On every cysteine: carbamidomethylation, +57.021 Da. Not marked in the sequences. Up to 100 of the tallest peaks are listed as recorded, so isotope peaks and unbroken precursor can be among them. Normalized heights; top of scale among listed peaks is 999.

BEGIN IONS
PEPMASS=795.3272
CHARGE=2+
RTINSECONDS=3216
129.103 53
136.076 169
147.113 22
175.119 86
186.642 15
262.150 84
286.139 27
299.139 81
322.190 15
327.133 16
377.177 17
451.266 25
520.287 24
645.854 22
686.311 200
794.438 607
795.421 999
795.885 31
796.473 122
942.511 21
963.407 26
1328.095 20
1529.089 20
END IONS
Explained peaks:
* 175.12 = y1
* 262.15 = y2
* 377.18 = y3
* 686.31 = y6
* 963.41 = y8
* 327.13 = b2
* 299.14 = a2
* 136.08 = immonium Y
Ranking:
1. YYDGQNYPPDDSR: 99%
PTMs: none | Monoisotopic mass: 1588.6430 Da | Precursor error: -2.0 ppm | Bonds covered: 6 of 12 | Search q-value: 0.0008 | Protein: Uncharacterized protein (NEMVEDRAFT_v1g167354, A7S7E1)

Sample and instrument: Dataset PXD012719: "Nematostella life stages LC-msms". Origin (species): Nematostella vectensis. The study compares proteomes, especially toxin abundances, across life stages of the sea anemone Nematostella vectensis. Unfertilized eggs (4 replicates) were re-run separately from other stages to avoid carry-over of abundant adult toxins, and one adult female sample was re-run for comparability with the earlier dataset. The peptides come from proteins digested with trypsin. Which instrument and fragmentation? Q Exactive and HCD.